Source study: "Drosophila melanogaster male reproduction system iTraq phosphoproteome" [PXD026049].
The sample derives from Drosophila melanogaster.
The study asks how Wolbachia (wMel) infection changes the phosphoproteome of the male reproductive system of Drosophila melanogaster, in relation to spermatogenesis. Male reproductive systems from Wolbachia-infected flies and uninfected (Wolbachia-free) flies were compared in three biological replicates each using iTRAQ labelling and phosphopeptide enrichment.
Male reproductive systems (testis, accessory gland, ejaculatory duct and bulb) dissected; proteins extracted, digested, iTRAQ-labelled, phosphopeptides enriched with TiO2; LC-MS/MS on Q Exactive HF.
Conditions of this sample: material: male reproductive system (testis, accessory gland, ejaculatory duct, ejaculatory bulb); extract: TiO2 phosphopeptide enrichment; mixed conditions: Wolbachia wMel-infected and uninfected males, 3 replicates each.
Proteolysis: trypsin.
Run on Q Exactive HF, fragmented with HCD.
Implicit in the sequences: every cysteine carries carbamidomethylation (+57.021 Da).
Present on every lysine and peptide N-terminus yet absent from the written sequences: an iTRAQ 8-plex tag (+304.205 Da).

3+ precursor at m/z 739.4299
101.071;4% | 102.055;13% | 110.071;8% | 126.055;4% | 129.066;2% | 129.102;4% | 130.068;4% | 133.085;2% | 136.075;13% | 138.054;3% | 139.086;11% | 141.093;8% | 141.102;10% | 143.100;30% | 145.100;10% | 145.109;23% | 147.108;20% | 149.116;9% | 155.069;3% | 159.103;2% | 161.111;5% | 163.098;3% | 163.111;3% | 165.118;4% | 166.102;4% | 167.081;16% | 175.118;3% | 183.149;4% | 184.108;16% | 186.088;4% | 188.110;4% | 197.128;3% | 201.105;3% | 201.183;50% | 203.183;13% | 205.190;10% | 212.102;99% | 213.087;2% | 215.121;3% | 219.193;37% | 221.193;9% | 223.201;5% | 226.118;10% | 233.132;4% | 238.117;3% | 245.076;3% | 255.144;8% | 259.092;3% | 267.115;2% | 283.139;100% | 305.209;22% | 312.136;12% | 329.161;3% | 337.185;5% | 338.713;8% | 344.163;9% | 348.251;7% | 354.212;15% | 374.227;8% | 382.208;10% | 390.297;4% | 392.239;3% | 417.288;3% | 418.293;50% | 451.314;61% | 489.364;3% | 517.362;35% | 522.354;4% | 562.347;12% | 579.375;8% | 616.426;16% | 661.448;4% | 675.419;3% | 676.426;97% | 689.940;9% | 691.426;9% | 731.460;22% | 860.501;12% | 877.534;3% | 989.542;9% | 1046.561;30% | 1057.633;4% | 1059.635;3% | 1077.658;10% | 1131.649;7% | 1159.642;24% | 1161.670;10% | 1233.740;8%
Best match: IVVDEEGLPNAVPQK (99%)
Bonds covered: 11 of 14
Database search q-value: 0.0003
Fragment annotation: PNA internal (283.139); y3 (676.426); y1 (451.314); b1 (418.293); b2 (517.362); b7 (1046.561); b8 (1159.642); b4 (731.460); tag ion (305.209); b3 (616.426); Imm-E (102.055); y2-NH3 (562.347); b5 (860.501); GLPN internal (382.208); b6 (989.542); y2 (579.375); y3 2+ (338.713); a8 (1131.649); a1 (390.297); Imm-Q (101.071); y7 (1057.633); a2 (489.364)